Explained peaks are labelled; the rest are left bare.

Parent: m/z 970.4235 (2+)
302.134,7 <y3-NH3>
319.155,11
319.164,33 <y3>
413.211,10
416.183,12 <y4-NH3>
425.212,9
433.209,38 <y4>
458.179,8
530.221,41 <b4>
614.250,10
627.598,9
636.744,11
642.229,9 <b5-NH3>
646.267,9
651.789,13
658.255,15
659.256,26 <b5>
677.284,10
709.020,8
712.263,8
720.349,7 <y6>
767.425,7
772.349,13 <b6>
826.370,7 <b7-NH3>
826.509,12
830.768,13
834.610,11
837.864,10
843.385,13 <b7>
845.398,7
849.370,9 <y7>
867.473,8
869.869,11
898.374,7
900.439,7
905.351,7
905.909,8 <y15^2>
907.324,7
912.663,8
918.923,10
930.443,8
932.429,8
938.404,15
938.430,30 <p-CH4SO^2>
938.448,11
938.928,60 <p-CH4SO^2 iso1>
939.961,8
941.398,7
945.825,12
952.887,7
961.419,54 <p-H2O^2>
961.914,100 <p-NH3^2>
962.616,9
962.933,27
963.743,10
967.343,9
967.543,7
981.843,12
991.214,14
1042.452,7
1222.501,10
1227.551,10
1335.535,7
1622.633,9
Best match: EREDEIATM[Oxidation]EC[Propionamide]INN[Deamidated]GK, 0.35

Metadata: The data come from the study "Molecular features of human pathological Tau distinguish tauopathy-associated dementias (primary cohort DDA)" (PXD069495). The sample was taken from Homo sapiens. Sample details: material: cerebral cortex; clinical group: Alzheimer disease; extract: sarkosyl-insoluble fraction. Digestion of the proteins employed trypsin. MS/MS acquired on timsTOF Pro.